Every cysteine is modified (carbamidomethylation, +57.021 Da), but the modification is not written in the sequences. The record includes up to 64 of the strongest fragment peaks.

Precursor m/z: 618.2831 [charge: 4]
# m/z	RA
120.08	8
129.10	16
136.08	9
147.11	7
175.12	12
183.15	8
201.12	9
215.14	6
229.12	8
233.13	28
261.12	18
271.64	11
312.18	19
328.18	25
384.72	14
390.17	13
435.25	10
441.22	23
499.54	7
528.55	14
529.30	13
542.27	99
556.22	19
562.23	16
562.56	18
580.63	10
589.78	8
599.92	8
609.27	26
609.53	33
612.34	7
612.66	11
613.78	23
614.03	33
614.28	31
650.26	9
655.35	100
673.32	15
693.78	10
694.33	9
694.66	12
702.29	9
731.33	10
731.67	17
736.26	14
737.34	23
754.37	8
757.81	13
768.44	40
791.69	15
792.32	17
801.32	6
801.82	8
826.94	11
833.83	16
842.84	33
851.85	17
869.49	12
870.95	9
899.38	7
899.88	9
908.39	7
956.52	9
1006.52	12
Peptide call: PYECGECGKAFSQSTLLTEHR
Est. probability: 99%
Runners-up: n/a
Chemical formula: C104H160N30O36S2 | Precursor error: -0.8 ppm
Annotation: 175.12 is y1 +R; 312.18 is y2 +H; 441.22 is y3 +E; 542.27 is y4 +T; 271.64 is y4++; 655.35 is y5 +L; 328.18 is y5++; 768.44 is y6 +L; 384.72 is y6++; 869.49 is y7 +T; 435.25 is y7++; 956.52 is y8 +S; 737.34 is y19+++; 791.69 is y20+++ +Y; 261.12 is b2 +PY; 390.17 is b3 +E; 736.26 is b6 +CGE; 650.26 is b11++; 693.78 is b12++ +S; 757.81 is b13++ +Q; 801.32 is b14++ +S; 851.85 is b15++ +T; 908.39 is b16++ +L; 792.32 is b14-H2O++; 842.84 is b15-H2O++; 899.38 is b16-H2O++; 899.88 is b16-NH3++; 233.13 is a2; 613.78 is parent-H2O++++; 614.03 is parent-NH3++++; 215.14 is int TL; 120.08 is Imm-F; 136.08 is Imm-Y; 614.28 is parent-NH3++++ M+1; 801.82 is b14++ M+1

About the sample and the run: Conditions of this sample: run type: standard. Fragmentation used: HCD. Source: synthetic peptides.